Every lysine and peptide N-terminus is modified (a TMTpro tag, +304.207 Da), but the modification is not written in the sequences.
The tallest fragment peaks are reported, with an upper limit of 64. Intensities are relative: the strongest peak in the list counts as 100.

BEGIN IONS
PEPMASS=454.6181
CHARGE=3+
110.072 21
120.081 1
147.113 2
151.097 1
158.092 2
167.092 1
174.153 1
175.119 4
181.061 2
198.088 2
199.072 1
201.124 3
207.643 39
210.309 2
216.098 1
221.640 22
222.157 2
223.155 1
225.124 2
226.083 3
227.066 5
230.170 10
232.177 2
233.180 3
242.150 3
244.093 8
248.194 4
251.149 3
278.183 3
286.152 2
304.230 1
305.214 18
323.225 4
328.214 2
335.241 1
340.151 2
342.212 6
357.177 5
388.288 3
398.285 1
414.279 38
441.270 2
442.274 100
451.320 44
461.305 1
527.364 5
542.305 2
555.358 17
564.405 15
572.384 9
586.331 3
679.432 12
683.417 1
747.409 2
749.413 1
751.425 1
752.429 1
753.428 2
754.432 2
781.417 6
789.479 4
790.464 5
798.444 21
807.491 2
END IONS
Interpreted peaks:
y1	451.320
y2	564.405
y3	679.432
y5	807.491
b1	442.274
b1++	221.640
b2	555.358
b2++	278.183
b4	683.417
b4++	342.212
b5	798.444
y5-H2O	789.479
y5-NH3	790.464
a1	414.279
a2	527.364
internal LAG	242.150
internal AGD	244.093
internal LAGD	357.177
immonium H	110.072
whole tag	305.214
Best match: HLAGDLK
Confidence: low, 45%
Competing matches: HLAGLDK (very low, 10%); something unlisted (low, 45%)
These differ by one swap of neighbours.
Measured neutral mass: 1360.832 Da

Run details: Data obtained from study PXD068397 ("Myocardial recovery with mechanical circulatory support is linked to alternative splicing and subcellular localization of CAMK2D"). Organism(s): Homo sapiens. The sample was digested using trypsin. The instrument used was Q Exactive HF-X. Processing: isotope clusters collapsed and converted to charge 1; other peaks left as measured.